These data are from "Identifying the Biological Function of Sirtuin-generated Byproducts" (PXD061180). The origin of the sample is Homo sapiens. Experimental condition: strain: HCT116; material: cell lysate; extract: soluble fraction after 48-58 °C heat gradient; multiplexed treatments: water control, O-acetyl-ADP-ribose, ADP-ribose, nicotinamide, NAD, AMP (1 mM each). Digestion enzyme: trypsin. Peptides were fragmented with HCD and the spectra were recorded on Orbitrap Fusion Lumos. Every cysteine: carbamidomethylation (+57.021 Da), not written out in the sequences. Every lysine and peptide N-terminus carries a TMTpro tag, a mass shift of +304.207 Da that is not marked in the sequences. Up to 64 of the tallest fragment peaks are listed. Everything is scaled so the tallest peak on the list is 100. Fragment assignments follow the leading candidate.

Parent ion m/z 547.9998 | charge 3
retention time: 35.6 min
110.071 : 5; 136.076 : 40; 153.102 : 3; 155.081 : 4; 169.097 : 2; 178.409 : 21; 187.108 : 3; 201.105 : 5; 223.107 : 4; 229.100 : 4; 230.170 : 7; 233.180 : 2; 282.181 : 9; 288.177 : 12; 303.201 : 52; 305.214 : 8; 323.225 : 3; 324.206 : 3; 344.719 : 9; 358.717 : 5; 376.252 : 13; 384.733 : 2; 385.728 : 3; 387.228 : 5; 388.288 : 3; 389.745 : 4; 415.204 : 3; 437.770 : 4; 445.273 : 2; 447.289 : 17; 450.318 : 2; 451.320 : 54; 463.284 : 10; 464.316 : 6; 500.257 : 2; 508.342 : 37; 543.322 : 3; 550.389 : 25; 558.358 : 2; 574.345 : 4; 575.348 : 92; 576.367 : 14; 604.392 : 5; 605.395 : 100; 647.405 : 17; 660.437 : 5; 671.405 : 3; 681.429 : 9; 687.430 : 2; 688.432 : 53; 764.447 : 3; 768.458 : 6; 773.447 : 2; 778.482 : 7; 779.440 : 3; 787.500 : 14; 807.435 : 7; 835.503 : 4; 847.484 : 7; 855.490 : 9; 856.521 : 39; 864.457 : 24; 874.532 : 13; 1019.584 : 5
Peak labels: immonium Y = 136.08, internal PG = 155.08, internal VS-H2O = 169.10, internal VS = 187.11, y3++ = 303.20, intact tag = 305.21, b1+ = 376.25, y4++ = 384.73, b2+ = 447.29, y1+ = 451.32, y2+ = 508.34, b3+ = 575.35, y3+ = 605.40, a4+ = 660.44, b4-NH3+ = 671.41, b4+ = 688.43, y4+ = 768.46, b5+ = 787.50, y5+ = 855.49, b6-H2O+ = 856.52, b6+ = 874.53, b7-H2O+ = 1019.58
Proposed sequence: AAQLVSYPGK, confident, 99%
Calculated monoisotopic mass: 1640.9747 Da
Error: +1.8 ppm
Intensity explained: 67%
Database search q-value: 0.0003
Source protein: Nuclear cap-binding protein subunit 1 (NCBP1, Q09161)
Protein's organism: Homo sapiens
Precursor neutral mass: 1640.978 Da